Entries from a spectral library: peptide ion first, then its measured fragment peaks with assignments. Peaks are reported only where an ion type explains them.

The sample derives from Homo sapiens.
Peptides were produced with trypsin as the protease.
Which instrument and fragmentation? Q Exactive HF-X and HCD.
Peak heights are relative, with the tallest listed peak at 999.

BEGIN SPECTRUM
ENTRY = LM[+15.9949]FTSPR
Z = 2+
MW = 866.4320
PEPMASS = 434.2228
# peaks
70.066 : 114 (imm(P))
74.061 : 24 (imm(T))
86.097 : 420 (imm(L/I))
120.081 : 999 (imm(F))
175.119 : 42 (y1)
197.128 : 36 (b2-CH4SO)
261.127 : 26 (b2)
402.223 : 31 (p-CH4SO^2+)
460.251 : 34 (y4)
607.319 : 115 (y5)
END SPECTRUM
Conf.: 0.95

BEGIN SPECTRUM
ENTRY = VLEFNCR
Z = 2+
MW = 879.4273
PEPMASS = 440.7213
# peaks
72.081 : 877 (imm(V))
84.045 : 134 (imm(E-H2O))
86.097 : 999 (imm(L/I))
102.055 : 124 (imm(E))
112.088 : 73 (imm(R-NH3))
120.081 : 249 (imm(F))
175.119 : 266 (y1)
185.165 : 448 (a2)
213.159 : 125 (b2)
270.123 : 51 (y4^2+)
539.239 : 135 (y4)
668.281 : 309 (y5)
781.365 : 91 (y6)
END SPECTRUM
Conf.: 0.98

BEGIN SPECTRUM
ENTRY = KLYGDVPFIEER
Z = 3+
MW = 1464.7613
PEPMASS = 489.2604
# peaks
102.055 : 103 (imm(E))
120.081 : 915 (imm(F))
136.075 : 251 (imm(Y))
158.092 : 89 (y1-NH3)
175.119 : 584 (y1)
217.133 : 463 (PF-CO internal)
245.128 : 286 (PF internal)
304.161 : 495 (y2)
336.118 : 147 (YGD internal)
395.708 : 653 (y6^2+)
433.203 : 563 (y3)
435.186 : 150 (YGDV internal)
546.286 : 999 (y4)
559.289 : 91 (b5-H2O)
577.296 : 553 (b5)
648.370 : 222 (a6)
676.366 : 874 (b6)
693.355 : 856 (y5)
790.407 : 551 (y6)
920.490 : 122 (b8)
END SPECTRUM
Conf.: 0.99

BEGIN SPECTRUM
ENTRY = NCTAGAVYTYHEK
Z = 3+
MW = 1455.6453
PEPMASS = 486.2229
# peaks
110.071 : 192 (imm(H))
129.102 : 930 (y1-H2O)
130.086 : 224 (y1-NH3)
136.076 : 388 (imm(Y))
147.113 : 999 (y1)
190.064 : 145 (a2)
200.103 : 59 (AGA internal)
218.059 : 65 (b2)
413.214 : 108 (y3)
576.274 : 92 (y4)
677.325 : 191 (y5)
840.385 : 246 (y6)
939.457 : 76 (y7)
1067.512 : 53 (y9)
END SPECTRUM
Conf.: 0.99

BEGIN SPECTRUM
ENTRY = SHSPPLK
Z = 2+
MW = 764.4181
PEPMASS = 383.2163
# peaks
70.066 : 826 (imm(P))
84.081 : 859 (imm(K-NH3))
86.097 : 988 (imm(L/I))
110.072 : 548 (imm(H))
129.102 : 999 (y1-H2O)
130.086 : 499 (y1-NH3)
147.113 : 705 (y1)
185.092 : 107 (SP internal)
197.103 : 468 (a2)
225.098 : 802 (b2)
308.196 : 128 (PPL internal)
312.130 : 185 (b3)
339.703 : 176 (y6^2+)
374.208 : 151 (p-H2O^2+)
454.303 : 207 (y4)
541.336 : 291 (y5)
END SPECTRUM
Conf.: 0.99